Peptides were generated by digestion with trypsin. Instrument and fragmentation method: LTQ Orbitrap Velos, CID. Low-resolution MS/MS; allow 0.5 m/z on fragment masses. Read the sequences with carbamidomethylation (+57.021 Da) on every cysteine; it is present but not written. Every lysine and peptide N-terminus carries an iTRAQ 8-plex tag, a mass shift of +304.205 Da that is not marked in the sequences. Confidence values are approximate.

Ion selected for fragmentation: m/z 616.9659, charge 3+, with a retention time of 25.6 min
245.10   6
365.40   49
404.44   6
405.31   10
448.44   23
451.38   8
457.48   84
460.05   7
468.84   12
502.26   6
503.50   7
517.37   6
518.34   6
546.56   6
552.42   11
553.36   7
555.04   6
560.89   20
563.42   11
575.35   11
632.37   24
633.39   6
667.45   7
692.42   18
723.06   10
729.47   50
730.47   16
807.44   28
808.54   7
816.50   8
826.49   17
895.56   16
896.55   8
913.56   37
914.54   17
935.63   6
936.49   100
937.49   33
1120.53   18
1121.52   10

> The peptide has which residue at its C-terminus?
R, that is, arginine.

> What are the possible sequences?
GGGSEDEPSPGGLTER, probability 99%

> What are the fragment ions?
365.40 [y7++], 405.31 [y3+], 448.44 [a3+ or y9-H2O++], 457.48 [y9++], 468.84 [b7++], 517.37 [b8++], 560.89 [b9++], 563.42 [b4+], 575.35 [y5+], 632.37 [y6+], 633.39 [y6+ iso1], 692.42 [b5+], 723.06 [b13++], 729.47 [y7+], 730.47 [y7+ iso1], 807.44 [b6+], 808.54 [b6+ iso1], 816.50 [y8+], 895.56 [y9-H2O+], 913.56 [y9+], 914.54 [y9+ iso1], 936.49 [b7+], 937.49 [b7+ iso1], 1120.53 [b9+], 1121.52 [b9+ iso1]

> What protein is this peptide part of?
mRNA cap guanine-N(7) methyltransferase (Rnmt, Q5U2U7, Rattus norvegicus), residues 91 to 106.

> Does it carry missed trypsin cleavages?
It has none.